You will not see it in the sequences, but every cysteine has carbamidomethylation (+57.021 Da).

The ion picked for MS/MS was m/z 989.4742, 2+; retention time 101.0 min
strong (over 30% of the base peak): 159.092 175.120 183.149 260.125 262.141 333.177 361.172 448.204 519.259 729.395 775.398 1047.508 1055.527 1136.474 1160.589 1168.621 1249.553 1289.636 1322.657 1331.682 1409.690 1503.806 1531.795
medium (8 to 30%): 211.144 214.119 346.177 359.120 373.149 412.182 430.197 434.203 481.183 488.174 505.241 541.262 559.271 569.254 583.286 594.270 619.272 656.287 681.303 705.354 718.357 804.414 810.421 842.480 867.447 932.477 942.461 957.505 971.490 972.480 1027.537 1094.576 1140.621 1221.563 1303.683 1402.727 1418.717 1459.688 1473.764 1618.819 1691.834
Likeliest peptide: DEGGPISPMHDIPLWADK (confident)
Modifications: none
Theoretical neutral mass: 1976.9302 Da
Precursor error: +1.8 ppm
Bonds covered: 11 of 17
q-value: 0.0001
Neutral mass: 1976.934 Da
Order not shown by the fragments: D1-E2, P5-I6, P8-M9, P13-L14, D17-K18
Peaks accounted for: {"729.395": "y6", "1322.657": "y11", "519.259": "y4", "159.092": "immonium W", "333.177": "y3", "1249.553": "b12", "262.141": "y2", "1136.474": "b11", "1409.690": "y12", "1459.688": "b14", "842.480": "y7", "594.270": "internal PMHDI", "1094.576": "y9", "957.505": "y8", "705.354": "y12 2+", "373.149": "internal WAD", "359.120": "b4", "541.262": "a6", "656.287": "b7", "1221.563": "a12", "867.447": "y16 2+", "810.421": "y14 2+", "583.286": "internal PLWAD", "569.254": "b6"}

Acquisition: The sample was taken from Bombyx mori. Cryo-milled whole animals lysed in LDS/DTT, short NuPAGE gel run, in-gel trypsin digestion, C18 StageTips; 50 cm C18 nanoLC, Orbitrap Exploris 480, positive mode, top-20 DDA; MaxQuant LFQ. The protein sample was treated with trypsin for digestion. Acquisition: HCD on Orbitrap Exploris 480.